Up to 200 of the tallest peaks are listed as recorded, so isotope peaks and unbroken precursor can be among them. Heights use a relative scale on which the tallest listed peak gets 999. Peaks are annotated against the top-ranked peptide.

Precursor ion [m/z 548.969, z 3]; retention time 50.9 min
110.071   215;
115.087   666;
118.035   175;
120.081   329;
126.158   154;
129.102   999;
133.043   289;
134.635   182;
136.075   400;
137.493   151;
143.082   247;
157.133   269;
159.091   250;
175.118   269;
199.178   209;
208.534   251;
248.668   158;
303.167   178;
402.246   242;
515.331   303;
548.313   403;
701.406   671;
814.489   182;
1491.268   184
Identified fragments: y1 (175.118); y3 (402.246); y4 (515.331); y5 (701.406); y6 (814.489); b2 (143.082); a2 (115.087); immonium C(cam) (133.043); immonium W (159.091)
Possible sequences:
* AALAC(+57.02)SKELWILNR (confidence 0.90)
Molecular formula: C73H121N21O20S; Monoisotopic mass: 1643.8817 Da; Share of listed intensity explained: 42%; Bonds covered: 6 of 13

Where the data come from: The biological material was derived from Homo sapiens. Protein cleavage by trypsin. The spectra were recorded on Q Exactive HF.